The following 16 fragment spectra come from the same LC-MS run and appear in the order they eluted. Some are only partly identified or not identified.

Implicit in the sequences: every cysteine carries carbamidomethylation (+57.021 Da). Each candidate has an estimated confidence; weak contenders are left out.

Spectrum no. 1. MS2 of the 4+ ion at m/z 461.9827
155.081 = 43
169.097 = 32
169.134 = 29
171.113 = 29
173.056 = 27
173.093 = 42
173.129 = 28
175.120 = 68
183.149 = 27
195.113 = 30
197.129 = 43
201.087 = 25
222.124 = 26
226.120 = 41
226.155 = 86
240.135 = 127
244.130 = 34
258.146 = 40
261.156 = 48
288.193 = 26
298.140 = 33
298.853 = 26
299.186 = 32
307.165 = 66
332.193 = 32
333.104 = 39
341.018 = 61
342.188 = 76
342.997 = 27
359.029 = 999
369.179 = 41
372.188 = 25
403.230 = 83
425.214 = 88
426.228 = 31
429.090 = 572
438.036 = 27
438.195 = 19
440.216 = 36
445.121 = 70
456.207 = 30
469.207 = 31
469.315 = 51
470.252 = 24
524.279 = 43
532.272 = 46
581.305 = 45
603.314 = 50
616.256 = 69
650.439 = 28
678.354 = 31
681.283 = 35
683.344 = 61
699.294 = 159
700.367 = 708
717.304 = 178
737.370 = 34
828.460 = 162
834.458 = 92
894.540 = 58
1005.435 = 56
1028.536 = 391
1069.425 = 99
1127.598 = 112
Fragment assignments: 261.156 = y2; 332.193 = y3; 403.230 = y4; 532.272 = y5; 603.314 = y6; 700.367 = y7; 828.460 = y8; 1028.536 = y10; 1127.598 = y11; 173.056 = b2; 372.188 = b4; 616.256 = b6; 717.304 = b7; 244.130 = y2-NH3; 683.344 = y7-NH3; 470.252 = y9-H2O²⁺; 469.207 = b5-H2O; 699.294 = b7-H2O; 298.140 = PAE internal; 369.179 = PAEA internal; 440.216 = PAEAA internal
Ranked matches:
* N[Deamidated]GAKDETVAEKPAEAANK selected as M+1 - high
PTMs: deamidation on N1
Calculated mass: 1842.8959 Da
From protein: Myristoylated alanine-rich C-kinase substrate (LOC113071729, A0A6P6MWU0)
Protein positions: 8-25

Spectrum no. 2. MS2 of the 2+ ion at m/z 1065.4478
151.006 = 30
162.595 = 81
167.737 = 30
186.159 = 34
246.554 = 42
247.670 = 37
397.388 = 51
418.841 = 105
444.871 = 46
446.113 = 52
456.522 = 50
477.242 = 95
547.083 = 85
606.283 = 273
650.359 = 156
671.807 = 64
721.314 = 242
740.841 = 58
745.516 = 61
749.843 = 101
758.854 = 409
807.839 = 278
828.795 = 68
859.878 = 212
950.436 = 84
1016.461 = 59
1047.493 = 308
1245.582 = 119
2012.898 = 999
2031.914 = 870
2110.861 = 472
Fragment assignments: 477.242 = y4; 606.283 = y5; 721.314 = y6; 950.436 = y8; 1047.493 = y9; 1245.582 = y11-H2O; 758.854 = y14-H2O²⁺; 859.878 = y16-H3PO4²⁺; 1016.461 = parent-H3PO4²⁺
Ranked matches:
* EAIS[Phospho]N[Deamidated]GVDESPTKDESSQR - high
PTMs: phosphorylation on S4 and deamidation on N5
Calculated mass: 2128.8798 Da
Error: +0.6 ppm

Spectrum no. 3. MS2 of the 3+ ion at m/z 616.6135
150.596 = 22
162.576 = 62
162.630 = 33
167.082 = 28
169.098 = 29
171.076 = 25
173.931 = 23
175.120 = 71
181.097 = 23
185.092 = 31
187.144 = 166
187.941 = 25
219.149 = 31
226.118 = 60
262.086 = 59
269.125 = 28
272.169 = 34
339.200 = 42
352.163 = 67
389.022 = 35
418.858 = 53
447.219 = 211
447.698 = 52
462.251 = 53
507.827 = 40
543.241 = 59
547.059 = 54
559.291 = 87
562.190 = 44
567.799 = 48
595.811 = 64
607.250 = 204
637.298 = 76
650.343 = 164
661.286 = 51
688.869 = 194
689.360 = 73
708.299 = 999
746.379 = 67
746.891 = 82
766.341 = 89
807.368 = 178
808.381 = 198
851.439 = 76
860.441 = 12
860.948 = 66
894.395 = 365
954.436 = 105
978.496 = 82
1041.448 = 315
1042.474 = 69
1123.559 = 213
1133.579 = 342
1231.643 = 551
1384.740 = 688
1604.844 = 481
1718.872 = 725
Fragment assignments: 447.219 = y4; 607.250 = y5; 708.299 = y6; 807.368 = y7; 954.436 = y8; 352.163 = b3; 637.298 = b6; 766.341 = b7; 894.395 = b8; 447.698 = b8²⁺; 543.241 = PSTEQ internal
Ranked matches:
* DVHPSTEQFVTCGQDK - very high
PTMs: only the fixed ones
Calculated mass: 1846.8156 Da
Error: +1.7 ppm

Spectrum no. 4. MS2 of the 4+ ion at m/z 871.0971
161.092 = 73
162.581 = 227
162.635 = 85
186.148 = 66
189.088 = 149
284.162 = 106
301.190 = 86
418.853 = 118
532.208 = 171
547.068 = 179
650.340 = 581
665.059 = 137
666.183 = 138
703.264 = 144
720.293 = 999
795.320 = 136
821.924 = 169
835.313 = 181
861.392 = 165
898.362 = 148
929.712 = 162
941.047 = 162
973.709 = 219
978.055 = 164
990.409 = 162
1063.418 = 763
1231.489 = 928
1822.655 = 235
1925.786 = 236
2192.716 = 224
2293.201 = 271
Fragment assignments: 720.293 = y5; 835.313 = y6; 1063.418 = y8; 532.208 = y8²⁺; 1231.489 = y10; 898.362 = y15²⁺; 189.088 = b2; 703.264 = y5-NH3; 284.162 = b3-H2O; 161.092 = a2
Ranked matches:
* TSIDFSENHN[Deamidated]GNSGHSGPSRS[Phospho]PAPMDQPCCR selected as M+1 - low
* TSIDFSEN[Deamidated]HNGNSGHSGPSRS[Phospho]PAPMDQPCCR selected as M+1 - very low
* TSIDFSENHNGN[Deamidated]SGHSGPSRS[Phospho]PAPMDQPCCR selected as M+1 - very low

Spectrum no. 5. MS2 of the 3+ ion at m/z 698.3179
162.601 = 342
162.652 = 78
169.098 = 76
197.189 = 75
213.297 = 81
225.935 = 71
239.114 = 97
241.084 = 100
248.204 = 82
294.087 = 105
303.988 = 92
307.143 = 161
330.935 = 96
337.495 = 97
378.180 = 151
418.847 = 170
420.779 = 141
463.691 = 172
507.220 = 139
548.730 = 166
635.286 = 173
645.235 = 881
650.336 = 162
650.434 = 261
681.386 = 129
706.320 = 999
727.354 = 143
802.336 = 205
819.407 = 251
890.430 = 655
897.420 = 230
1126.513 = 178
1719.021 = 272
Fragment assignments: 307.143 = y2; 378.180 = y3; 507.220 = y4; 635.286 = y5; 706.320 = y6; 819.407 = y7; 890.430 = y8; 239.114 = b2; 645.235 = b6; 463.691 = b9-H2O²⁺; 169.098 = PA internal
Ranked matches:
* HTS[Phospho]PAAPTTSTAALAQEACK - high
PTMs: phosphorylation on S3
Calculated mass: 2091.9296 Da
Error: +1.1 ppm

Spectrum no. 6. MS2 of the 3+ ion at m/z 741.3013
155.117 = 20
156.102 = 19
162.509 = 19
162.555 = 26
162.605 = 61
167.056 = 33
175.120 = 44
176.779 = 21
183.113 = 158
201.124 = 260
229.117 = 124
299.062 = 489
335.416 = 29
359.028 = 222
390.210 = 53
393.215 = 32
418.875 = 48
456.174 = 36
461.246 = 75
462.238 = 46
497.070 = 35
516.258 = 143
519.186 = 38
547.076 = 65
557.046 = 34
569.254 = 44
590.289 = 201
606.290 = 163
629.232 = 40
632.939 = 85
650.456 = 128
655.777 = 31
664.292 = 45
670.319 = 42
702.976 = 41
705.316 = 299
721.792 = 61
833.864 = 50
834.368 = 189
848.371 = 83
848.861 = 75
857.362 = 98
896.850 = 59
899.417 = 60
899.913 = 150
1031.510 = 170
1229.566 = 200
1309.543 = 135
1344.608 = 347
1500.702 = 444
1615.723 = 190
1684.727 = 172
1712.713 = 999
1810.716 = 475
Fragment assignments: 175.120 = y1; 390.210 = y3; 461.246 = y4; 590.289 = y5; 705.316 = y6; 1031.510 = y9; 516.258 = y9²⁺; 721.792 = y12²⁺; 229.117 = b2; 1229.566 = y11-H3PO4; 1309.543 = y11-H2O; 1344.608 = y12-H3PO4; 1500.702 = y14-H3PO4; 1615.723 = y15-H3PO4; 201.124 = a2
Ranked matches:
* EVIS[Phospho]N[Deamidated]GVDES[Phospho]PTKDEASQR - high
PTMs: phosphorylation on S4, deamidation on N5 and phosphorylation on S10
Calculated mass: 2220.8825 Da
Error: -0.2 ppm
From protein: Neurofilament medium polypeptide-like (LOC113064186, A0A6P6M1L2)
Protein positions: 755-773

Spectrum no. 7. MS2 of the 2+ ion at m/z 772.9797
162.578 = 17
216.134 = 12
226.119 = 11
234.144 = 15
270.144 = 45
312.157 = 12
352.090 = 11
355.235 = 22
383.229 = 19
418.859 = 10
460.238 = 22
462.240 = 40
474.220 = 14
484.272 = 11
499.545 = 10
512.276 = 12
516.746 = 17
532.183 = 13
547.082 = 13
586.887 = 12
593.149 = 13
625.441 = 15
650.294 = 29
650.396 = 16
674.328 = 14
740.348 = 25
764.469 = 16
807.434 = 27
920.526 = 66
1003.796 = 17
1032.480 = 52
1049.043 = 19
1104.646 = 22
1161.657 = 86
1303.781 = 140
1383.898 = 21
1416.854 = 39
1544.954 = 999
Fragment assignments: 807.434 = y7; 920.526 = y8; 1104.646 = y10; 1161.657 = y11; 1303.781 = y12; 1416.854 = y13; 625.441 = b6; 764.469 = parent-NH3²⁺; 1544.954 = parent; 355.235 = GAIL internal
Ranked matches:
* KLK[Methyl]GAILTTMLVSR - low

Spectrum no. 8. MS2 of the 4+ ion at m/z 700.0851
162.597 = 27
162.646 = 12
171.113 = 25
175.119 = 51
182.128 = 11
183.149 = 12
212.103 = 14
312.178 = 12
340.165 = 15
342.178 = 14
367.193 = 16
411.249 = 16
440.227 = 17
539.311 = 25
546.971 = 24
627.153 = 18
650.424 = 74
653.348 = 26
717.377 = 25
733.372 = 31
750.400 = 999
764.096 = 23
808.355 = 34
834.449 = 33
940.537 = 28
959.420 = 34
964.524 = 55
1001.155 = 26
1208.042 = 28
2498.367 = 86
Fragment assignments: 175.119 = y1; 312.178 = y2; 411.249 = y3; 539.311 = y4; 653.348 = y5; 750.400 = y6; 964.524 = y8; 733.372 = y6-NH3; 367.193 = y6-NH3²⁺; 212.103 = PN internal; 342.178 = NQV internal
Ranked matches:
* TM[Oxidation]KSEDSEDKQYVGFATLPNQVHR selected as M+1 - moderate
* TM[Oxidation]KSEDSEDKQ[Deamidated]YVGFATLPNQVHR - very low
The 1 Da shift has two readings: isotope or deamidation.
From protein: Septin (LOC113052760, A0A6P6KND6)
Protein positions: 11-34

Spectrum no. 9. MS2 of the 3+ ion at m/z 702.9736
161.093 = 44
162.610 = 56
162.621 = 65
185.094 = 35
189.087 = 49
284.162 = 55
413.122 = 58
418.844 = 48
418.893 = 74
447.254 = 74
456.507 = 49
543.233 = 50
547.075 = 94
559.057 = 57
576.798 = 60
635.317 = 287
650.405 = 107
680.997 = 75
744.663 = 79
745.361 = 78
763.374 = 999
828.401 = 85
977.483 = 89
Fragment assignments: 447.254 = y4; 635.317 = y6; 763.374 = y8; 189.087 = b2; 745.361 = y8-H2O; 284.162 = b3-H2O; 161.093 = a2; 185.094 = SP internal
Ranked matches:
* TSLN[Deamidated]GY[Phospho]SPTENVGAGMTQAK - low
* TSLNGY[Phospho]SPTEN[Deamidated]VGAGMTQAK - very low

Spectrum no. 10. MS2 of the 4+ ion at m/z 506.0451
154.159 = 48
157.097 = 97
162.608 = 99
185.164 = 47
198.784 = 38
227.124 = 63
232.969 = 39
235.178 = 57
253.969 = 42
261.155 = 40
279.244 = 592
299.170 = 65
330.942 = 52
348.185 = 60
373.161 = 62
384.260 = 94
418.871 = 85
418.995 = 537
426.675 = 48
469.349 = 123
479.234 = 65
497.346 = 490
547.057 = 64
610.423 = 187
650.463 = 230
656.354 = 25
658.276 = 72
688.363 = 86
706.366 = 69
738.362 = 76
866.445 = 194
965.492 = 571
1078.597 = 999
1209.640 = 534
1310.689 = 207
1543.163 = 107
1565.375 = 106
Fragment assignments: 261.155 = y3; 348.185 = y4; 866.445 = y8; 1078.597 = y10; 1209.640 = y11; 1310.689 = y12; 706.366 = y13²⁺; 384.260 = b4; 497.346 = b5; 610.423 = b6; 469.349 = a5
Ranked matches:
* LK[Methyl]GAILTTMLVTRNFSGGK - high
PTMs: methylation on K2
Calculated mass: 2020.1503 Da
Error: +0.5 ppm
From protein: calcium/calmodulin-dependent protein kinase (LOC113063851, A0A6P6M021)
Protein positions: 299-317

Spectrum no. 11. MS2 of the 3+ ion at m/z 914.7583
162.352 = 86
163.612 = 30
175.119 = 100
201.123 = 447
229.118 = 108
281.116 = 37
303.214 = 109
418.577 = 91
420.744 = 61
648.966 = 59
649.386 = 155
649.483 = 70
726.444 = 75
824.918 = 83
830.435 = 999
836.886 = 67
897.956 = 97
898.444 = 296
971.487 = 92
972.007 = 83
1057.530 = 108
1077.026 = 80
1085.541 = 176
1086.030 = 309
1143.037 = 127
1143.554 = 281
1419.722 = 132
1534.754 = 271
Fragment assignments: 175.119 = y1; 303.214 = y2; 830.435 = y7; 1419.722 = y12; 1534.754 = y13; 897.956 = y15²⁺; 971.487 = y16²⁺; 1085.541 = y19²⁺; 1143.037 = y20²⁺; 229.118 = b2; 1077.026 = y19-NH3²⁺; 201.123 = a2
Ranked matches:
* DIDNN[Deamidated]GGNFFLDFENAKPTEAEKR - low
* DIDNNGGN[Deamidated]FFLDFENAKPTEAEKR - very low
Too few site-determining ions to place the modification firmly.
From protein: Protein FAM49B-like (LOC113118590, A0A6P6RDY7)
Protein positions: 11-34

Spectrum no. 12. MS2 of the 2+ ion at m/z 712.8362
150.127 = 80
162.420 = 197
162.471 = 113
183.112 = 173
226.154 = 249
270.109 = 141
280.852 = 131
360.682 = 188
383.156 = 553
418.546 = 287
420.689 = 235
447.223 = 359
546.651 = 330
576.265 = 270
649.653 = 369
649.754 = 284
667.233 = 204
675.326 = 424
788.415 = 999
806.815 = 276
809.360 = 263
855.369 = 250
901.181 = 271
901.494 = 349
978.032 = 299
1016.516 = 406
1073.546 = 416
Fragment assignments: 447.223 = y4; 576.265 = y5; 675.326 = y6; 788.415 = y7; 901.494 = y8; 1016.516 = y9; 1073.546 = y10
Ranked matches:
* AS[Phospho]LGDLLVENADK - very high
PTMs: phosphorylation on S2
Calculated mass: 1423.6596 Da
Error: -1.2 ppm
From protein: Pleckstrin homology domain-containing family O member 2-like (LOC113051965, A0A6P6KLH5)
Protein positions: 585-597

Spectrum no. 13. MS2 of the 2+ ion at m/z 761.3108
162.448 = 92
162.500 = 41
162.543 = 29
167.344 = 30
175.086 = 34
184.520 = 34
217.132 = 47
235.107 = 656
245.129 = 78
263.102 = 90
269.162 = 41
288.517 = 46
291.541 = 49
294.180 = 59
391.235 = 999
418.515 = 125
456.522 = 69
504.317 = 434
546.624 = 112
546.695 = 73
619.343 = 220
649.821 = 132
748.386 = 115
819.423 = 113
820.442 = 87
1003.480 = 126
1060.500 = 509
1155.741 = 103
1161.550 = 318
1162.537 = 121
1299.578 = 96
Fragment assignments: 294.180 = y2; 391.235 = y3; 504.317 = y4; 619.343 = y5; 748.386 = y6; 819.423 = y7; 263.102 = b2; 1003.480 = y9-H3PO4; 1060.500 = y10-H3PO4; 1161.550 = y11-H3PO4; 235.107 = a2; 217.132 = PF-CO internal; 245.129 = PF internal
Ranked matches:
* DFTGS[Phospho]DAEDLPFK - very high
PTMs: phosphorylation on S5
Calculated mass: 1520.6072 Da
Error: -0.1 ppm

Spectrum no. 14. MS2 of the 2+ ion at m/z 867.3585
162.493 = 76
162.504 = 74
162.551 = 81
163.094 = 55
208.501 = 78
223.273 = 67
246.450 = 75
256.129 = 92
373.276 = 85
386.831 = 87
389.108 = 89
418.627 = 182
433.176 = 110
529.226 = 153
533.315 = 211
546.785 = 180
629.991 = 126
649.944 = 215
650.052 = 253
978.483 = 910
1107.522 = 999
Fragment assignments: 373.276 = y3; 533.315 = y4; 978.483 = y8; 1107.522 = y9; 529.226 = b6-H3PO4
Ranked matches:
* S[Phospho]SADSVEGCLDCLLK - very low
* SS[Phospho]ADSVEGCLDCLLK - very low
* SSADS[Phospho]VEGCLDCLLK - very low
Too few site-determining ions to place the modification firmly.

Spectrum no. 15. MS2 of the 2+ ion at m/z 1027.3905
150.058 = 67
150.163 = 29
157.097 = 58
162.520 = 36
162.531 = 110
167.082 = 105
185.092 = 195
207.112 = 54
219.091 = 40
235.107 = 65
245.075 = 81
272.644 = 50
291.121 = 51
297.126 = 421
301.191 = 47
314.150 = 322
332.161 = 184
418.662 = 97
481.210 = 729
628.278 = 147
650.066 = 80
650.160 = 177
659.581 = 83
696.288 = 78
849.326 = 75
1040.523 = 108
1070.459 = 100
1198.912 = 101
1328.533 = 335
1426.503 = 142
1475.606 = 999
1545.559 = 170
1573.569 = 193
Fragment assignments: 150.058 = y1; 297.126 = y2; 481.210 = y4; 628.278 = y5; 245.075 = b2; 1426.503 = b11; 1573.569 = b12; 157.097 = PS-CO internal; 167.082 = PS-H2O internal; 185.092 = PS internal; 207.112 = SF-CO internal; 235.107 = SF internal; 314.150 = FPS-H2O internal; 332.161 = FPS internal
Ranked matches:
* DELDDERS[Phospho]QEEFPSFM - high
PTMs: phosphorylation on S8
Calculated mass: 2052.7660 Da
Error: +0.2 ppm

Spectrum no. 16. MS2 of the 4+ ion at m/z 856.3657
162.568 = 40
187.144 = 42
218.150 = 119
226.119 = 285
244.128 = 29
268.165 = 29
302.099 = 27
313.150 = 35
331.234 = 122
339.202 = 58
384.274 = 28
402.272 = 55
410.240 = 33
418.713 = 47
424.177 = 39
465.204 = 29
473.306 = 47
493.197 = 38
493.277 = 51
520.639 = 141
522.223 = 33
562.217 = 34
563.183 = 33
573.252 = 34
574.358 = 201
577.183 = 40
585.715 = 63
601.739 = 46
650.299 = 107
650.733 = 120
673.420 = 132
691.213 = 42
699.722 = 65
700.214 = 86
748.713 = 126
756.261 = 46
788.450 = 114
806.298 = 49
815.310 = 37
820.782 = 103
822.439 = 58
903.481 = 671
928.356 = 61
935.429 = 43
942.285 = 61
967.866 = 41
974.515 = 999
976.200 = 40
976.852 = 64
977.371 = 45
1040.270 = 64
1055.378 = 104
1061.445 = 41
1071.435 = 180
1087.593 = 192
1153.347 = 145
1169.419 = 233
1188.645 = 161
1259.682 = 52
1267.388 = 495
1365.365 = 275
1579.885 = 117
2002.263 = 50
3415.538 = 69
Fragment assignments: 218.150 = y2; 331.234 = y3; 402.272 = y4; 473.306 = y5; 574.358 = y6; 673.420 = y7; 788.450 = y8; 903.481 = y9; 974.515 = y10; 1087.593 = y11; 1188.645 = y12; 1259.682 = y13; 493.197 = b4; 1365.365 = b11; 748.713 = b12²⁺; 1579.885 = y16-H2O; 562.217 = b5-H3PO4; 1040.270 = b9-H3PO4; 520.639 = b9-H3PO4²⁺; 1153.347 = b10-H3PO4; 577.183 = b10-H3PO4²⁺; 1267.388 = b11-H3PO4; 699.722 = b12-H3PO4²⁺; 756.261 = b13-H3PO4²⁺; 820.782 = b14-H3PO4²⁺; 976.852 = b17-H3PO4²⁺; 465.204 = a4; 226.119 = PQ internal; 244.128 = TAA internal; 302.099 = ADD internal; 313.150 = SPQ internal; 339.202 = PQL internal; 410.240 = PQLA internal
Ranked matches:
* HSHMS[Phospho]S[Phospho]S[Phospho]GSINMLESPQLATLADDVTAALAK - very low
* HSHMS[Phospho]S[Phospho]SGS[Phospho]INMLESPQLATLADDVTAALAK - very low
* HSHMS[Phospho]SS[Phospho]GS[Phospho]INMLESPQLATLADDVTAALAK - very low
* HSHMSS[Phospho]S[Phospho]GS[Phospho]INMLESPQLATLADDVTAALAK - very low
Too few site-determining ions to place the modification firmly.

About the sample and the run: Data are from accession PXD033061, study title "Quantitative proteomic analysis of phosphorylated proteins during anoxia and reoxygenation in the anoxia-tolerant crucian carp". The sample is from Carassius carassius. Recorded for this sample: material: brain; extract: phosphopeptides (TiO2 enrichment). Cleaved with trypsin. Instrument = Q Exactive.